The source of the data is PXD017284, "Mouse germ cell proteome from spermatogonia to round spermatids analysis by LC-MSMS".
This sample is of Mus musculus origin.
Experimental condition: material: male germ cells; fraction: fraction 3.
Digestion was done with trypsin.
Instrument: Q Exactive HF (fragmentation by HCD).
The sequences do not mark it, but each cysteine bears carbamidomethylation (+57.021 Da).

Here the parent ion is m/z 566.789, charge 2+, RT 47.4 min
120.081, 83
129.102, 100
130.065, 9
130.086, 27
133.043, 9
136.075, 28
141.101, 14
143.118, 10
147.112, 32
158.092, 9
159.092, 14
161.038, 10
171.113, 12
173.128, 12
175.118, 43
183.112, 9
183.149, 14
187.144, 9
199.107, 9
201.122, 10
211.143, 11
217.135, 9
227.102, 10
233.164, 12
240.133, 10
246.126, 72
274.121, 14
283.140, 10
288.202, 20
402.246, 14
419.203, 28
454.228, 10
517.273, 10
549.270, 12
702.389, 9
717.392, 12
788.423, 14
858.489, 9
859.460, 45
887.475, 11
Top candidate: CIAASLDLNR (confidence 0.99)
Calculated monoisotopic mass: 1131.5706 Da
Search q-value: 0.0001
Protein: G2 and S phase-expressed protein 1 (Gtse1, Q8R080)
Position in protein: 46-55
Explained peaks: 175.118 = y1, 402.246 = y3, 517.273 = y4, 717.392 = y6, 788.423 = y7, 859.460 = y8, 274.121 = b2, 158.092 = y1-NH3, 133.043 = a1, 246.126 = a2